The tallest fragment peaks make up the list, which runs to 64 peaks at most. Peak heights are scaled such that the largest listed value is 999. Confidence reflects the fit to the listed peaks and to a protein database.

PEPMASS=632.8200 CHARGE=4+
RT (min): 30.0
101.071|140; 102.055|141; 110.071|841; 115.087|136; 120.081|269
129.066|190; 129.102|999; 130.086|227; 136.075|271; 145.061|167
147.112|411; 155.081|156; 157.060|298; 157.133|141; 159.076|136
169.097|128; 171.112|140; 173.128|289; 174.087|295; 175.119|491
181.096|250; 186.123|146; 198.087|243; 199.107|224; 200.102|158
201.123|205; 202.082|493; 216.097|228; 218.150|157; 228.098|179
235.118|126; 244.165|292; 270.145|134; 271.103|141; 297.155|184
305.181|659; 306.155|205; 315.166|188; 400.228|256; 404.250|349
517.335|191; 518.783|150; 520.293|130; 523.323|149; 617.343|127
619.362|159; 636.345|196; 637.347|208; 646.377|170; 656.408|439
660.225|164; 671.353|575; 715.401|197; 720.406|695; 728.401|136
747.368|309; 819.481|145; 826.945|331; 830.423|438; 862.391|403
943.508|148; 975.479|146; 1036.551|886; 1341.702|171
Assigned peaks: 175.119 (y_1+), 400.228 (y_3+), 1036.551 (y_9+), 518.783 (y_9++), 1341.702 (y_12+), 671.353 (y_12++), 826.945 (y_15++), 157.060 (b_2-H2O+), 228.098 (b_3-H2O+), 198.087 (int(ASG-H2O)), 200.102 (int(GAA)), 216.097 (int(ASG)), 270.145 (int(APT)), 306.155 (int(PAH)), 617.343 (int(PTLPAH)), 101.071 (imm Q), 110.071 (imm H)
Likeliest peptide: SSASN(deam)ASGAAAPTLPAHPSTLTHPQR - very low, 30%; SSASNASGAAAPTLPAHPSTLTHPQR as its M+1 isotope - very low, 25%
Deamidation and a 13C precursor both add about 1 Da.
Observed mass: 2527.251 Da

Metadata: The sample material stems from Homo sapiens. Conditions of this sample: material: peripheral blood mononuclear cells; treatment: untreated control; extract: cytoplasmic proteins; method: LC-MS/MS, Q Exactive. The fragments were produced by HCD.